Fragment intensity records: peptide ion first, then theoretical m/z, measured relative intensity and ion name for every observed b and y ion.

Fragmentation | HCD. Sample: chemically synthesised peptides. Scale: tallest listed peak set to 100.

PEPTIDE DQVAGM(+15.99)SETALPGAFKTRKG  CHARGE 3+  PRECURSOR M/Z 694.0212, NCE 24
BEGIN PEAKS
204.1343; 0.4 y2
244.0928; 77.0 b2
343.1612; 32.2 b3
368.7269; 0.5 y6^2
414.1983; 9.3 b4
461.2831; 1.3 y4
471.2198; 2.0 b5
481.2825; 11.2 y9^2
537.8246; 2.2 y10^2
573.3431; 1.6 y11^2
589.3780; 0.8 y5
618.2552; 2.0 b6
623.8669; 4.6 y12^2
705.2872; 0.6 b7
731.9042; 17.6 y14^2
736.4464; 1.7 y6
805.4219; 8.8 y15^2
833.9327; 63.0 y16^2
864.5050; 0.6 y8
869.4512; 100.0 y17^2
918.9855; 44.2 y18^2
961.5578; 15.2 y9
1006.4146; 0.8 b10
1074.6418; 1.4 y10
1145.6790; 1.1 y11
1246.7267; 1.0 y12
END PEAKS

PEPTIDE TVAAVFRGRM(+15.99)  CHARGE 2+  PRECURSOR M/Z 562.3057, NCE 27
BEGIN PEAKS
166.0532; 100.0 y1
201.1234; 33.6 b2
272.1605; 18.8 b3
343.1976; 19.6 b4
379.1758; 5.5 y3
442.2660; 6.1 b5
462.2476; 8.7 y8^2
479.7827; 31.2 b9^2
745.4355; 7.1 b7
923.4880; 8.2 y8
END PEAKS

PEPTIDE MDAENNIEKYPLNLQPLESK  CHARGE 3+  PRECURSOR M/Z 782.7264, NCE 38
BEGIN PEAKS
147.1128; 7.2 y1
234.1448; 28.7 y2
247.0747; 59.6 b2
287.1658; 0.9 y5^2
318.1118; 25.4 b3
363.1874; 16.8 y3
447.1544; 4.7 b4
476.2715; 7.9 y4
521.3006; 0.8 y9^2
561.1973; 3.2 b5
569.8270; 2.0 y10^2
573.3243; 100.0 y5
651.3586; 1.6 y11^2
675.2403; 3.7 b6
701.3828; 5.0 y6
788.3243; 3.7 b7
814.4669; 6.1 y7
917.3669; 1.3 b8
928.5098; 9.6 y8
1041.5939; 3.5 y9
1045.4619; 1.2 b9
1138.6466; 15.6 y10
1208.5253; 3.1 b10
1301.7100; 4.0 y11
1429.8049; 1.5 y12
1558.8475; 1.0 y13
END PEAKS

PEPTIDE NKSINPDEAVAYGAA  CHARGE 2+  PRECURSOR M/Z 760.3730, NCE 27
BEGIN PEAKS
161.0921; 37.1 y2
218.1135; 20.1 y3
381.1768; 42.9 y4
452.2140; 26.6 y5
485.2354; 57.5 b9^2
534.7697; 57.6 b10^2
557.3042; 29.5 b5
570.2882; 53.3 b11^2
680.3306; 58.5 b13^2
751.3621; 72.1 y8
969.4636; 41.7 b9
1068.5320; 69.3 b10
1139.5691; 100.0 b11
1302.6324; 33.8 b12
END PEAKS

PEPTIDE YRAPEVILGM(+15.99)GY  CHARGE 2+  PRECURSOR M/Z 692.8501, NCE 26
BEGIN PEAKS
182.0812; 32.9 y1
239.1026; 19.7 y2
320.1717; 6.6 b2
386.1380; 22.1 y3
391.2088; 7.4 b3
415.2320; 4.8 b7^2
443.1595; 32.7 y4
471.7740; 5.9 b8^2
488.2616; 2.6 b4
500.2847; 23.9 b9^2
556.2436; 39.1 y5
573.8024; 13.9 b10^2
602.3132; 15.7 b11^2
617.3042; 14.8 b5
669.3276; 17.0 y6
716.3726; 38.8 b6
768.3961; 2.7 y7
829.4567; 97.3 b7
942.5407; 100.0 b8
994.4914; 5.2 y9
999.5622; 37.2 b9
1065.5286; 4.3 y10
1146.5975; 21.4 b10
1203.6190; 21.0 b11
END PEAKS